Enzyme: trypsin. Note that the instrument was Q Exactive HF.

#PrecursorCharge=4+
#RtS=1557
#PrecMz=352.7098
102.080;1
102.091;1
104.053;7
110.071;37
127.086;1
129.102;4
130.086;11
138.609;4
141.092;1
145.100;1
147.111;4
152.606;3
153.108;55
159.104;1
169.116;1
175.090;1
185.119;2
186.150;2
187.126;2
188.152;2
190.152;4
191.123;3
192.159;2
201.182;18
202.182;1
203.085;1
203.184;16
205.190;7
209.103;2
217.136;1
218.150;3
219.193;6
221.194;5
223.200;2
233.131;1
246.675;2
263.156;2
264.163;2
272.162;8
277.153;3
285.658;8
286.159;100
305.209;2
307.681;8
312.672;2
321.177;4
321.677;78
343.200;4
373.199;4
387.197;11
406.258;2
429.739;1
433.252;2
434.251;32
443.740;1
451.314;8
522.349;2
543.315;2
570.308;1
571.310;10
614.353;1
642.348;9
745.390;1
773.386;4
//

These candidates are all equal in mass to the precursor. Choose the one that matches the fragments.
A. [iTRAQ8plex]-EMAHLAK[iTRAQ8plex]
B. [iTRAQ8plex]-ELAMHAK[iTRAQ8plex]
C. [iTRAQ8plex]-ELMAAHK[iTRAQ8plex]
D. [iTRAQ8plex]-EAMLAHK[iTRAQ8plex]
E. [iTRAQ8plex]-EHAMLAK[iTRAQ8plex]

Answer: E
Totals of matched b and y ions: 6 for A, 4 for B, 2 for C, 2 for D and 10 for E.

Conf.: firm, 98%
Peak annotations: 451.314 (y1), 522.349 (y2), 434.251 (b1), 571.310 (b2), 286.159 (b2++), 642.348 (b3), 321.677 (b3++), 773.386 (b4), 387.197 (b4++), 443.740 (b5++), 277.153 (b2-H2O++), 312.672 (b3-H2O++), 406.258 (a1), 543.315 (a2), 614.353 (a3), 745.390 (a4), 175.090 (internal AM-CO), 203.085 (internal AM), 209.103 (internal HA), 104.053 (immonium M), 110.071 (immonium H), 305.209 (whole tag)